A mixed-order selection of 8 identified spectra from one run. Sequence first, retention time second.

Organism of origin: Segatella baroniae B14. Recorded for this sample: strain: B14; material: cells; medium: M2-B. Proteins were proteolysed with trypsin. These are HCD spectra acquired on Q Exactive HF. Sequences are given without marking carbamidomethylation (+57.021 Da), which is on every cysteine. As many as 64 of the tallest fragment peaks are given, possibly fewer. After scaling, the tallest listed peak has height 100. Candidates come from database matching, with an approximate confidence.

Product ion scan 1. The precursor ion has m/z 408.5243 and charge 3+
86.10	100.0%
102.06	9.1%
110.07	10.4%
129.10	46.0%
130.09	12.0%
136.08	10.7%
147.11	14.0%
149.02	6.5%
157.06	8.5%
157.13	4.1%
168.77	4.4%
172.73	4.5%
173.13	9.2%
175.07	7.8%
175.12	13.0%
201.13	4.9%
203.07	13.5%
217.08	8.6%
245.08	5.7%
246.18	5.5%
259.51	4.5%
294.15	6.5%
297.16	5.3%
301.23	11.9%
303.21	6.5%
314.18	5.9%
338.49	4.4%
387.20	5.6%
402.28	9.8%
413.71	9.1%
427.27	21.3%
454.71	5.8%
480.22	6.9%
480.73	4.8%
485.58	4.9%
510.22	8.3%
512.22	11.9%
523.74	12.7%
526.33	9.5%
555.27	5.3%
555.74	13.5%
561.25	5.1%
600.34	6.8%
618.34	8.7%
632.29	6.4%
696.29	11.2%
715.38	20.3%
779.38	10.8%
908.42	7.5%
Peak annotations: y1 at 147.11, y2 at 303.21, y3 at 402.28, y6 at 779.38, y7 at 908.42, y7²⁺ at 454.71, y8²⁺ at 512.22, y9²⁺ at 555.74, b2 at 201.13, y1-H2O at 129.10, y1-NH3 at 130.09, y6-CH4SO at 715.38, y9-CH4SO²⁺ at 523.74, a2 at 173.13, immonium L/I at 86.10, immonium E at 102.06
Candidate: LSDEDM(ox)DVRK
ID confidence: 99%
Probable co-eluting peptide: KGQLVADSEM(ox)K, 3+, precursor 407.88. Ions: b3 at 314.18, b4 at 427.27, y4 at 510.22, b5 at 526.33, y6 at 696.29
Retention time: 26.9 min

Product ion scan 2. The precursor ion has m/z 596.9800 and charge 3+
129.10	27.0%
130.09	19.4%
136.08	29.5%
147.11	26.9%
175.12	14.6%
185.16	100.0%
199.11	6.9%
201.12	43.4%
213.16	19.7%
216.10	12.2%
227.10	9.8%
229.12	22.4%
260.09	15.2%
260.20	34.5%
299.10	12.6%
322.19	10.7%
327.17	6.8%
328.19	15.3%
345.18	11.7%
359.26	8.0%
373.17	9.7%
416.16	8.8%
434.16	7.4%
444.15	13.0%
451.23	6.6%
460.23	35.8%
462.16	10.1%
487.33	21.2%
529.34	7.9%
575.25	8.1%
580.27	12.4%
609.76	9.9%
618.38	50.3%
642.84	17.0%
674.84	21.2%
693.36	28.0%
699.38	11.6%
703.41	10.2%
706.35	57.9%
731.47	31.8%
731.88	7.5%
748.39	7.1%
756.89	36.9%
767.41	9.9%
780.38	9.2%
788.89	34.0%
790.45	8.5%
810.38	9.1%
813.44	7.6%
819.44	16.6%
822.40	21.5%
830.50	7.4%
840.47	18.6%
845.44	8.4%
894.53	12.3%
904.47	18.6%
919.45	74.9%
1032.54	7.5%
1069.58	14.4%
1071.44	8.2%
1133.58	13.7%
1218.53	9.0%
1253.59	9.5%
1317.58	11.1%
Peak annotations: y1 at 147.11, y2 at 260.20, y3 at 359.26, y6 at 767.41, y7 at 904.47, y8 at 1032.54, y9 at 1133.58, y11²⁺ at 674.84, y13²⁺ at 788.89, y14²⁺ at 845.44, b2 at 213.16, b3 at 328.19, y1-H2O at 129.10, y1-NH3 at 130.09, y6-CH4SO at 703.41, y7-CH4SO at 840.47, y9-CH4SO at 1069.58, y11-CH4SO²⁺ at 642.84, y13-CH4SO²⁺ at 756.89, y13-NH3²⁺ at 780.38, y14-CH4SO²⁺ at 813.44, a2 at 185.16
Candidate: VIDLSQTQHM(ox)NFVLK
ID confidence: 99%
Probable co-eluting peptide: SDGIIPASEFR, 2+, precursor 596.30. Ions: y1 at 175.12, b3 at 260.09, y2 at 322.19, b4 at 373.17, y3 at 451.23, y6 at 706.35, y7 at 819.44
Retention time: 58.5 min

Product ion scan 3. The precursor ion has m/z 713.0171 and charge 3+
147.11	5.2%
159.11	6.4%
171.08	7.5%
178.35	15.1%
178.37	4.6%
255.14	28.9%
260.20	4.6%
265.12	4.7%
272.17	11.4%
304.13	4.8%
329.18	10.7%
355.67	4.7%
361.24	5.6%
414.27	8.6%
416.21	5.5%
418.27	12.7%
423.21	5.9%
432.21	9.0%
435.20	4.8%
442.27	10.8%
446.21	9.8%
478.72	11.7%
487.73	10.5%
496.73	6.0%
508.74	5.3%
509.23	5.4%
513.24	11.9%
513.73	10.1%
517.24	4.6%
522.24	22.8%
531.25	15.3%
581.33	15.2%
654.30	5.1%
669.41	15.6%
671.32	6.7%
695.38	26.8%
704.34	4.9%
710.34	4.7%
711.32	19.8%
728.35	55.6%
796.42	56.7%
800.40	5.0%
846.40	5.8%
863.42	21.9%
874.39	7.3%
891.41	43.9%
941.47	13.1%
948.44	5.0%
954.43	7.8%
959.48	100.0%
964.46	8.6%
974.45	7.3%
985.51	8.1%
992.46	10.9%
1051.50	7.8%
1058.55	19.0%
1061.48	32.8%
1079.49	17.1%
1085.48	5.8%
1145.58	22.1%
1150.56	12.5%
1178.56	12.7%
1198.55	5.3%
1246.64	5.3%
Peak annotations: y1 at 147.11, y2 at 260.20, y3 at 361.24, y4 at 418.27, y5 at 581.33, y6 at 695.38, y7 at 796.42, y8 at 959.48, y9 at 1058.55, y10 at 1145.58, y11 at 1246.64, b3 at 416.21, b7 at 728.35, b8 at 891.41, b8²⁺ at 446.21, b9 at 992.46, b9²⁺ at 496.73, b10 at 1079.49, b11 at 1178.56, y8-H2O at 941.47, b6-NH3 at 654.30, b7-H2O at 710.34, b7-NH3 at 711.32, b7-H2O²⁺ at 355.67, b8-NH3 at 874.39, b9-H2O at 974.45, b9-H2O²⁺ at 487.73, b10-H2O at 1061.48, b10-H2O²⁺ at 531.25, a8 at 863.42, a9 at 964.46, a10 at 1051.50, a11 at 1150.56, int(YT) at 265.12
Candidate: QMRPSAGYTSVYTNYGTIK
ID confidence: 99%
Retention time: 54.2 min

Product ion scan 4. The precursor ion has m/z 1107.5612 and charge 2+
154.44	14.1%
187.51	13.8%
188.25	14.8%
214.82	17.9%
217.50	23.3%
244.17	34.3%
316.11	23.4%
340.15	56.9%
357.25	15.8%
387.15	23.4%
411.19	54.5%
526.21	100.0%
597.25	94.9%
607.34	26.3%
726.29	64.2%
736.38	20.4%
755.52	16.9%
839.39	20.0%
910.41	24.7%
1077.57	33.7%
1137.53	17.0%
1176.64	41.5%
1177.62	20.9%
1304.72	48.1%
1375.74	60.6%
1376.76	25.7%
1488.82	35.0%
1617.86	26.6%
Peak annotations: y2 at 244.17, y3 at 357.25, y5 at 607.34, y6 at 736.38, y9 at 1077.57, y10 at 1176.64, y11 at 1304.72, y12 at 1375.74, y13 at 1488.82, y14 at 1617.86, b3 at 340.15, b4 at 411.19, b5 at 526.21, b6 at 597.25, b7 at 726.29, b8 at 839.39, b9 at 910.41, b11 at 1137.53, int(DAE) at 316.11, int(ADAE) at 387.15
Candidate: (pyro)-QDLADAELAQVEVLESYLPK
ID confidence: 99%
Retention time: 96.7 min

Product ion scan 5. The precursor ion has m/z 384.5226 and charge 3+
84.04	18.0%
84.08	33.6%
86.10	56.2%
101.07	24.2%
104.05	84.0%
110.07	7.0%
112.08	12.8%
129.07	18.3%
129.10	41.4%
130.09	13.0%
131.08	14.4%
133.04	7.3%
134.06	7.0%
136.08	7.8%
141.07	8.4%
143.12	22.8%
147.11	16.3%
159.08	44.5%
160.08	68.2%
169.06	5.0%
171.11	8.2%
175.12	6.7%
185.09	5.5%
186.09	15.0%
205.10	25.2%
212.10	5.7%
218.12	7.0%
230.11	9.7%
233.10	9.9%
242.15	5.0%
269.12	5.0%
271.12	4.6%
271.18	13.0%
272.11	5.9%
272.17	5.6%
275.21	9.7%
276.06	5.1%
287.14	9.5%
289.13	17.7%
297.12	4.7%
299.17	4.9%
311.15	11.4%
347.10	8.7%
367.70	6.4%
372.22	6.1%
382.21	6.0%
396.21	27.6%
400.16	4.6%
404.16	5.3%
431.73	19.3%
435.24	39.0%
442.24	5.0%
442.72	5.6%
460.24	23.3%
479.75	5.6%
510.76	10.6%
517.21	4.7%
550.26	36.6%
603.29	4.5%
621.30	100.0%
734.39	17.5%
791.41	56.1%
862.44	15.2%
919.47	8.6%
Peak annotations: y1 at 147.11, y2 at 275.21, y3 at 435.24, y3²⁺ at 218.12, y4 at 550.26, y5 at 621.30, y5²⁺ at 311.15, y6 at 734.39, y6²⁺ at 367.70, y7 at 791.41, y7²⁺ at 396.21, y8 at 862.44, y8²⁺ at 431.73, y9 at 919.47, y9²⁺ at 460.24, y10²⁺ at 510.76, b2 at 233.10, y1-H2O at 129.10, y1-NH3 at 130.09, y5-H2O at 603.29, b3-H2O at 272.11, b5-H2O at 400.16, a2 at 205.10, int(GA-CO) at 101.07, int(GA) at 129.07, int(TG-CO) at 131.08, int(TG-H2O) at 141.07, int(GL-CO) at 143.12, int(TG) at 159.08, int(GL) at 171.11, int(GAG) at 186.09, int(TGA-H2O) at 212.10, int(TGA) at 230.11, int(AGL) at 242.15, int(DC) at 276.06, int(TGAG) at 287.14, int(CK) at 289.13, int(GAGL) at 299.17, int(ADC) at 347.10, int(DCK) at 404.16, immonium K-NH3 at 84.08, immonium L/I at 86.10, immonium M at 104.05, immonium C(cam) at 133.04
Candidate: MTGAGLADCKK
ID confidence: 99%
Retention time: 29.3 min

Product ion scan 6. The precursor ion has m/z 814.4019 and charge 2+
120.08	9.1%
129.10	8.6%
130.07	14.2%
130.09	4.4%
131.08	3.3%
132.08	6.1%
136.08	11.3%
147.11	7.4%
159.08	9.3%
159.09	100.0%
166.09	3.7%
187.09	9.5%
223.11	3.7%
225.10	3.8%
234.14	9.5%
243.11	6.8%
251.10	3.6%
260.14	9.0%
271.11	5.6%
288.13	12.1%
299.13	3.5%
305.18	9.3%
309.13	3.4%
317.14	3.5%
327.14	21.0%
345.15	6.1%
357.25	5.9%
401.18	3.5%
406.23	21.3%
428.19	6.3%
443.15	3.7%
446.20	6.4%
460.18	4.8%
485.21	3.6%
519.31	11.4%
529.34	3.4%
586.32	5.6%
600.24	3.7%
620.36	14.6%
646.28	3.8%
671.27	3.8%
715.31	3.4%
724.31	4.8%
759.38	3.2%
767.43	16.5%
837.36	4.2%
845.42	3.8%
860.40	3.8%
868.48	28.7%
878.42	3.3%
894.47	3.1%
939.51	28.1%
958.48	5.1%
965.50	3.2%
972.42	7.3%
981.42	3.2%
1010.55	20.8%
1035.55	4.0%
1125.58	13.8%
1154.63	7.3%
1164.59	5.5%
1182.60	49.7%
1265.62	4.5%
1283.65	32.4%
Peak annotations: y1 at 147.11, y2 at 234.14, y3 at 305.18, y4 at 406.23, y5 at 519.31, y6 at 620.36, y7 at 767.43, y8 at 868.48, y9 at 939.51, y10 at 1010.55, y11 at 1125.58, y12 at 1182.60, y13 at 1283.65, b2 at 159.08, b3 at 345.15, b4 at 446.20, y1-H2O at 129.10, y1-NH3 at 130.09, y12-H2O at 1164.59, b3-H2O at 327.14, b4-H2O at 428.19, b5-H2O at 485.21, b6-H2O at 600.24, b7-H2O at 671.27, a2 at 131.08, int(TW-CO) at 260.14, int(TW) at 288.13, int(WTGD) at 460.18, immonium F at 120.08, immonium W at 159.09
Candidate: GTWTGDAATFTLTASK
ID confidence: 99%
Retention time: 64.3 min

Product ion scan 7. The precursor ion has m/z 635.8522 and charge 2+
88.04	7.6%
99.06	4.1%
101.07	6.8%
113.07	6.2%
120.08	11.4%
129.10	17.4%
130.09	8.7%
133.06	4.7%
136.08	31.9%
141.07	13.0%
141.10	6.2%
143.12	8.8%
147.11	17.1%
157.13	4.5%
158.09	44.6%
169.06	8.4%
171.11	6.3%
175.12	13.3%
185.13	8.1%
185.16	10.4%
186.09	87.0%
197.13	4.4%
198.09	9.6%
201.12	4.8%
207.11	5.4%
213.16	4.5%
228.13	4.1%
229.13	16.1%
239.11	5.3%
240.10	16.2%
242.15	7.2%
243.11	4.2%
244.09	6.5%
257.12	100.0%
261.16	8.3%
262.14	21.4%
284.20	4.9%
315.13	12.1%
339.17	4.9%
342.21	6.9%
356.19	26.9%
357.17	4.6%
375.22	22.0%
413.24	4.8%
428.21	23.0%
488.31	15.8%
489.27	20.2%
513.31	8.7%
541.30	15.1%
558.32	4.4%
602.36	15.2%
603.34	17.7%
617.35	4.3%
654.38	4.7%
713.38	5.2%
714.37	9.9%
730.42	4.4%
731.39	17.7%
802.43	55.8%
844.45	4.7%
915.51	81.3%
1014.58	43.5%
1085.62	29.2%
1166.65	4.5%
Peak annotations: y1 at 147.11, y2 at 262.14, y3 at 375.22, y4 at 488.31, y5 at 603.34, y6 at 731.39, y7 at 802.43, y8 at 915.51, y9 at 1014.58, y10 at 1085.62, b2 at 186.09, b3 at 257.12, b4 at 356.19, y1-H2O at 129.10, y1-NH3 at 130.09, y6-H2O at 713.38, y6-NH3 at 714.37, b2-NH3 at 169.06, b3-H2O at 239.11, b3-NH3 at 240.10, b4-NH3 at 339.17, a2 at 158.09, a3 at 229.13, int(AV-CO) at 143.12, int(LA-CO) at 157.13, int(AV) at 171.11, int(LA) at 185.13, int(VL-CO) at 185.16, int(VL) at 213.16, int(AAV) at 242.15, int(QD) at 244.09, int(AVL) at 284.20, int(AQD) at 315.13, int(LAQD) at 428.21, immonium D at 88.04, immonium Q at 101.07
Candidate: NAAVLAQDLIDK
ID confidence: 99%
Retention time: 62.6 min

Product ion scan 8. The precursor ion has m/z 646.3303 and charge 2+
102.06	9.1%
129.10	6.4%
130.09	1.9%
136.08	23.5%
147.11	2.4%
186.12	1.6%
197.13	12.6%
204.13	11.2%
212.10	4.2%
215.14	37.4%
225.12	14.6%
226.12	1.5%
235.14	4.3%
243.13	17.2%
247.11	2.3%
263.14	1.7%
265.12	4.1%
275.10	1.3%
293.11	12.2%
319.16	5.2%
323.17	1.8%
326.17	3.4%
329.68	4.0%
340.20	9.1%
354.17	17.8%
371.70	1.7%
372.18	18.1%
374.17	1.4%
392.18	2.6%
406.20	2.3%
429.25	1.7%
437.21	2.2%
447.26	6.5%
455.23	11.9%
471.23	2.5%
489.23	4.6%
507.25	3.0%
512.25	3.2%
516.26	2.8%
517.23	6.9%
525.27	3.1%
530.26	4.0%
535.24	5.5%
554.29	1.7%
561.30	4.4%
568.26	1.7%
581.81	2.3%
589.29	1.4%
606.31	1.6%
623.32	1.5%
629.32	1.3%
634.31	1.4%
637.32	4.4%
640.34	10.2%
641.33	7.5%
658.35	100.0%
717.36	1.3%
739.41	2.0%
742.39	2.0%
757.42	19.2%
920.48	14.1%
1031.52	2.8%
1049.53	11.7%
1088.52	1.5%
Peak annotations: y1 at 147.11, y2 at 204.13, y3 at 319.16, y4 at 447.26, y5 at 561.30, y6 at 658.35, y6²⁺ at 329.68, y7 at 757.42, y8 at 920.48, y9 at 1049.53, y9²⁺ at 525.27, y10²⁺ at 581.81, b2 at 243.13, b3 at 372.18, b4 at 535.24, b5 at 634.31, b9 at 1088.52, y1-H2O at 129.10, y1-NH3 at 130.09, y2-H2O at 186.12, y4-H2O at 429.25, y6-H2O at 640.34, y6-NH3 at 641.33, y7-H2O at 739.41, y9-H2O at 1031.52, y9-H2O²⁺ at 516.26, b2-H2O at 225.12, b3-H2O at 354.17, b4-H2O at 517.23, a1 at 102.06, a2 at 215.14, a4 at 507.25, a5 at 606.31, parent-H2O²⁺ at 637.32, int(VP) at 197.13, int(PN) at 212.10, int(YV-CO) at 235.14, int(YV) at 263.14, int(EY-CO) at 265.12, int(EY-H2O) at 275.10, int(EY) at 293.11, int(PNK) at 340.20, int(EYV-H2O) at 374.17, int(EYV) at 392.18, int(LEY) at 406.20, int(PNKD) at 455.23, int(EYVP) at 489.23, int(PNKDG) at 512.25, immonium Y at 136.08
Candidate: ELEYVPNKDGK
ID confidence: 99%
Retention time: 37.3 min